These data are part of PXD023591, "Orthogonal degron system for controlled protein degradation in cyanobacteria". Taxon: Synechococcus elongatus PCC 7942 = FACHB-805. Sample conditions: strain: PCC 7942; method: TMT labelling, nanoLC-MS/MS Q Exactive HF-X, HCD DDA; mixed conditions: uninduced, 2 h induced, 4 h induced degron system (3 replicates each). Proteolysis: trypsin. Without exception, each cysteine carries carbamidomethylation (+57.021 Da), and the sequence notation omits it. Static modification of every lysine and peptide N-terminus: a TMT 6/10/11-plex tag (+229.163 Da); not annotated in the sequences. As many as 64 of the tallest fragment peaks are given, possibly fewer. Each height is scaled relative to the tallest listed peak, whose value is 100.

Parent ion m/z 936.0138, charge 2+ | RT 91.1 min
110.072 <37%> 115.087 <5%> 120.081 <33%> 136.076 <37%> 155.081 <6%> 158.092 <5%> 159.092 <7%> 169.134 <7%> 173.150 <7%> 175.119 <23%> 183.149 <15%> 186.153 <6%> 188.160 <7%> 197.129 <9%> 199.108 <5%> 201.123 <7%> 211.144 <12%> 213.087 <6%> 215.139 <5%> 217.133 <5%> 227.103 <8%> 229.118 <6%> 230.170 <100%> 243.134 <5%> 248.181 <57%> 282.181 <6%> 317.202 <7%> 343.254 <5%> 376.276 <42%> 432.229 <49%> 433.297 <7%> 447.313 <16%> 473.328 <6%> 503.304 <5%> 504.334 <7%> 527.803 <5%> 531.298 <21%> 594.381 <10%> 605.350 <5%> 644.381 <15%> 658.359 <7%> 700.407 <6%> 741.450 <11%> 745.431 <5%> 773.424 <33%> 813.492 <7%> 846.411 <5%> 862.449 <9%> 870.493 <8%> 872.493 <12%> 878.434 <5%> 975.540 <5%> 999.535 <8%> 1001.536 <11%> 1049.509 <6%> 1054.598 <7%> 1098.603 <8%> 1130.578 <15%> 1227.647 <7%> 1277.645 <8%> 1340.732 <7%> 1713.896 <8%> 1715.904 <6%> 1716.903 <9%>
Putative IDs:
1) SDVLEVEEFFAK (99%)
Modifications: only the fixed ones | Chemical formula: C81[13C]8H137N15[15N]2O26 | Mass error: +0.0 ppm | Explained intensity: 51% | Cleavages seen: 11 of 11
Labelled peaks:
376.28  y1
447.31  y2
594.38  y3
741.45  y4
870.49  y5
999.54  y6
1098.60  y7
1227.65  y8
1340.73  y9
317.20  b1
432.23  b2
531.30  b3
644.38  b4
773.42  b5
872.49  b6
1001.54  b7
1130.58  b8
1277.65  b9
503.30  a3
745.43  a5
120.08  immonium F
230.17  tag ion